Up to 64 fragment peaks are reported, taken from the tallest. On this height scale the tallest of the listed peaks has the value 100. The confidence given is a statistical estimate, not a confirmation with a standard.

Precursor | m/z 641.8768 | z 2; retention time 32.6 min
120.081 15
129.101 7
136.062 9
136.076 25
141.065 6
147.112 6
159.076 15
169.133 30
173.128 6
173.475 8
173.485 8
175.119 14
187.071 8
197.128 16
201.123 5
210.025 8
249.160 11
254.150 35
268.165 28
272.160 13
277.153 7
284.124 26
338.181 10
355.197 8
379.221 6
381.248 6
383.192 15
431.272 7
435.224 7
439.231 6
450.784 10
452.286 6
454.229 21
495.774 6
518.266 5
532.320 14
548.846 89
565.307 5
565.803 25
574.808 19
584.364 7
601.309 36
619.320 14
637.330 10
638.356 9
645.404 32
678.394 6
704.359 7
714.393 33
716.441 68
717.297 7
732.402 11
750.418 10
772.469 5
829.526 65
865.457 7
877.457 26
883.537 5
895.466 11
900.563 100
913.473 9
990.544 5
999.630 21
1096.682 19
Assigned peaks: y1-H2O (129.101); y1 (147.112); a2 (159.076); internal-PV-CO (169.133); b2 (187.071); internal-PV (197.128); internal-APV (268.165); b3 (284.124); a4 (355.197); internal-PVAL (381.248); b4 (383.192); y3 (431.272); y8(2+) (450.784); internal-PVALA (452.286); b5 (454.229); y4 (532.320); y10(2+) (548.846); y11(2+) (584.364); b7 (638.356); y5 (645.404); y6 (716.441); y7 (829.526); y8-NH3 (883.537); y8 (900.563); y9 (999.630); y10 (1096.682)
Plausible peptides:
- DAPVALALTRQK | high, 99%
Formula: C56H99N17O17 | Theoretical neutral mass: 1281.7405 Da | Bond coverage: 10 of 11 | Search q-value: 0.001 | From protein: Transketolase (tkt, T0BI13) | Protein's organism: Alicyclobacillus acidoterrestris | Order not fixed by the main ion series: R10-Q11

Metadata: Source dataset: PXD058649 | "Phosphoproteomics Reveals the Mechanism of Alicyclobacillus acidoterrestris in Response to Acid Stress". The specimen is from Alicyclobacillus acidoterrestris. Experimental condition: material: cells; medium: AAM medium. Protease for the digest: trypsin. Instrument used: Q Exactive HF. Fragmentation used: HCD.